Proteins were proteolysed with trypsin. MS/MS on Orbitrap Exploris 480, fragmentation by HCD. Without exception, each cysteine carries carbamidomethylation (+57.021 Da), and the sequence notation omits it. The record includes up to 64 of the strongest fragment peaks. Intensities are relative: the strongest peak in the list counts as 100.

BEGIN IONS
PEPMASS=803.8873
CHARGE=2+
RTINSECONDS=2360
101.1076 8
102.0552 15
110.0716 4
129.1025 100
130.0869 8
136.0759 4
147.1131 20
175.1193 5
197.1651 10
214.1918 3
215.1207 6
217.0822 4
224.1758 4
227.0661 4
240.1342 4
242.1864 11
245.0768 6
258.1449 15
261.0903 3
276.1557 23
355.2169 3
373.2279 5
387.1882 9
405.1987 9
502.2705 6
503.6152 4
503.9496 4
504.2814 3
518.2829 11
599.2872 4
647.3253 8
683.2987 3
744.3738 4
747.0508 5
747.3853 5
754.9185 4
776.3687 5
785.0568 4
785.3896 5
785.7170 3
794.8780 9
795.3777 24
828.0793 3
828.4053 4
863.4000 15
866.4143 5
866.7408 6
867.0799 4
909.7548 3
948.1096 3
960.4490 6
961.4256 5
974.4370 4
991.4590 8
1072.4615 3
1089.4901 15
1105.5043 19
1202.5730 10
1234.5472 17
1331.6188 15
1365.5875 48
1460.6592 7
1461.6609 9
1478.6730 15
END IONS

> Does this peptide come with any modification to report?
Modifications to report: none.

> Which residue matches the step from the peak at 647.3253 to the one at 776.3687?
Between the peaks lies a gap of 129.0434, matching glutamate (E), for which the residue mass is 129.0426.

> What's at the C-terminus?
Lysine (K).

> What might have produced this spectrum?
{"KIMENQSEELEEK": 0.99}

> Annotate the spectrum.
a1 at 101.1076, E immonium at 102.0552, y1-18 at 129.1025, y1-17 at 130.0869, y1 at 147.1131, a2 at 214.1918, internal SE at 217.0822, b2-18 at 224.1758, b2 at 242.1864, y2-18 at 258.1449, internal ME at 261.0903, y2 at 276.1557, b3-18 at 355.2169, b3 at 373.2279, y3-18 at 387.1882, y3 at 405.1987, b4 at 502.2705, y4 at 518.2829, b5-17 at 599.2872, y5 at 647.3253, y11^2 at 683.2987, b6 at 744.3738, y6 at 776.3687, p-18^2 at 794.8780, p-17^2 at 795.3777, y7 at 863.4000, b8 at 960.4490, y8-17 at 974.4370, y8 at 991.4590, b9-17 at 1072.4615, b9 at 1089.4901, y9 at 1105.5043, b10 at 1202.5730, y10 at 1234.5472, b11 at 1331.6188, y11 at 1365.5875, b12 at 1460.6592, b12 M+1 at 1461.6609, y12 at 1478.6730

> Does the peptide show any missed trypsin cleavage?
Count: 1. Location: after K1.

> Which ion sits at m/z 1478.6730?
m/z 1478.6730 represents y12, namely the last 12 residues (IMENQSEELEEK), charge 1+.

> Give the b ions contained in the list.
b2, b3, b4, b6, b8, b9, b10, b11 and b12.

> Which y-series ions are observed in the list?
y1, y2, y3, y4, y5, y6, y7, y8, y9, y10, y11 and y12.